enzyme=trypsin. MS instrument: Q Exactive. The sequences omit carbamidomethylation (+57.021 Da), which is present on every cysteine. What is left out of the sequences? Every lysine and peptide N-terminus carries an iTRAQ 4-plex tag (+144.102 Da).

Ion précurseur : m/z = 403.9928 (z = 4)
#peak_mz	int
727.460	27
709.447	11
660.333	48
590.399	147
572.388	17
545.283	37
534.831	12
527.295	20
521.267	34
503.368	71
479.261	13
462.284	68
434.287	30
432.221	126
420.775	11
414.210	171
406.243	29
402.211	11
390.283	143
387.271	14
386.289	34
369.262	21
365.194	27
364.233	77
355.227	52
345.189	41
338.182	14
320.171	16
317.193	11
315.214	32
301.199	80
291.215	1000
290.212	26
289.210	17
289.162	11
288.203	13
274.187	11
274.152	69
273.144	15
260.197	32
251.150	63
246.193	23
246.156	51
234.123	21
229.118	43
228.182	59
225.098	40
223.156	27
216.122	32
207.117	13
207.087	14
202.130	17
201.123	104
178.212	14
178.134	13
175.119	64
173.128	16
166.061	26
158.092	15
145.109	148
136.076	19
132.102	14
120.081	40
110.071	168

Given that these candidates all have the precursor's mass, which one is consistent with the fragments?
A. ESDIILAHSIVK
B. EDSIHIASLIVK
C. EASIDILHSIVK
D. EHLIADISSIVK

Answer: C

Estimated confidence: 0.99
Fragment annotation: 291.22 -> y1+ | 390.28 -> y2+ | 503.37 -> y3+ | 590.40 -> y4+ | 727.46 -> y5+ | 364.23 -> y5++ | 420.78 -> y6++ | 534.83 -> y8++ | 274.15 -> b1+ | 345.19 -> b2+ | 432.22 -> b3+ | 660.33 -> b5+ | 274.19 -> y1-NH3+ | 572.39 -> y4-H2O+ | 709.45 -> y5-H2O+ | 355.23 -> y5-H2O++ | 414.21 -> b3-H2O+ | 527.30 -> b4-H2O+ | 246.16 -> a1+ | 317.19 -> a2+ | 173.13 -> int. SI-CO | 201.12 -> int. SI | 207.09 -> int. HS-H2O | 223.16 -> int. LH-CO | 225.10 -> int. HS | 229.12 -> int. ID | 251.15 -> int. LH | 320.17 -> int. LHS-H2O | 338.18 -> int. LHS | 479.26 -> int. DILH | 110.07 -> imm. H | 145.11 -> whole tag